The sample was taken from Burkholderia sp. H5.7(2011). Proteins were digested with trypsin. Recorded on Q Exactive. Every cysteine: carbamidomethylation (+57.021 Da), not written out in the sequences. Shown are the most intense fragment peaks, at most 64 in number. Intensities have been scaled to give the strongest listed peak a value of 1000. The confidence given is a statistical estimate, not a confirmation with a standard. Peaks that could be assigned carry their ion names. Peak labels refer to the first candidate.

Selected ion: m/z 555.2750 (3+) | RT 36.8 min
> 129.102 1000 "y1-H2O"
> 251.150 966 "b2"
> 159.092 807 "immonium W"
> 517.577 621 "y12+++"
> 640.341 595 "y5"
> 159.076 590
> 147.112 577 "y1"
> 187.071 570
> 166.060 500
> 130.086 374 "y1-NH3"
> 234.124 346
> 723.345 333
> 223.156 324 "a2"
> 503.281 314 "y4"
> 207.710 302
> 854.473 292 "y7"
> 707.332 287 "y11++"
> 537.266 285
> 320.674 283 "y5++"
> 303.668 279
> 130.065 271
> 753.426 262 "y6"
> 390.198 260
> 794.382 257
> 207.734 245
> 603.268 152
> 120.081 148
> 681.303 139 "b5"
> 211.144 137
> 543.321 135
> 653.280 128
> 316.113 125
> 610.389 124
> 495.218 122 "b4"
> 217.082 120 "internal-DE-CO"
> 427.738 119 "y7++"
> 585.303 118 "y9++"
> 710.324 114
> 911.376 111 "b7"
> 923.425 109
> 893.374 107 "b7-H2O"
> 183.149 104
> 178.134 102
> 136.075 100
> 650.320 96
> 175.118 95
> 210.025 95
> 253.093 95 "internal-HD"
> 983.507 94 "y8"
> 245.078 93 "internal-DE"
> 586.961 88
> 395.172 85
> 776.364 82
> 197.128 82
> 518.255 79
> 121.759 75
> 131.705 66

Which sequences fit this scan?
#1 LHDEWETLHEQVK (prob. 99%)